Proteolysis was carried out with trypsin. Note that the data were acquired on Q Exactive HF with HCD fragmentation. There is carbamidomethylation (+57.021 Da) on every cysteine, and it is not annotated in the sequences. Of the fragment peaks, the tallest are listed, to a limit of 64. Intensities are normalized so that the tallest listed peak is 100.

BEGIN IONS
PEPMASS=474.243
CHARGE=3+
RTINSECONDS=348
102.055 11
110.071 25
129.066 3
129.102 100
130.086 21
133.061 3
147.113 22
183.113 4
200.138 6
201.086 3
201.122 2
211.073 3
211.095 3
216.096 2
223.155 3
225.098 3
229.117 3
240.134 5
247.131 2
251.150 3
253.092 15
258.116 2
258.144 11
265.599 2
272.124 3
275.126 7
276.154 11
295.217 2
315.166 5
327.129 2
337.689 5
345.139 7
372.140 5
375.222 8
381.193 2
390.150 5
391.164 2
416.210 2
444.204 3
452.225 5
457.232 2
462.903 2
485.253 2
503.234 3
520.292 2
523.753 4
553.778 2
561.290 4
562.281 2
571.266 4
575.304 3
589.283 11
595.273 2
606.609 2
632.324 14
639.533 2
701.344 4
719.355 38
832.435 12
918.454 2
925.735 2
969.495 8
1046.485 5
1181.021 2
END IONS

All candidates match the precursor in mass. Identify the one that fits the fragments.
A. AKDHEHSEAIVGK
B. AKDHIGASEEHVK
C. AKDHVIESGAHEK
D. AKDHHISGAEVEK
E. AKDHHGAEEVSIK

The answer is AKDHHISGAEVEK, option D. Compare the matched b and y ions: 7 for A, 7 for B, 8 for C, 16 for D and 9 for E.

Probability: 0.99
Explained peaks: imm. E 102.055, imm. H 110.071, internal-GA 129.066, y1-18 129.102, y1-17 130.086, y1 147.113, b2-17 183.113, b2 200.138, internal-AE 201.086, internal-IS 201.122, internal-SGA 216.096, internal-HI-28 223.155, internal-DH-28 225.098, internal-EV 229.117, internal-HH-28 247.131, internal-HI 251.150, internal-DH 253.092, y2-18 258.144, internal-HH 275.126, y2 276.154, b3 315.166, internal-SGAE 345.139, y3 375.222, internal-DHH 390.150, b4 452.225, y9^2+ 485.253, internal-DHHI 503.234, b10^2+ 523.753, y10^2+ 553.778, a5 561.290, b5-18 571.266, y5 575.304, b5 589.283, y6 632.324, y7-18 701.344, y7 719.355, y8 832.435, y9 969.495, b10 1046.485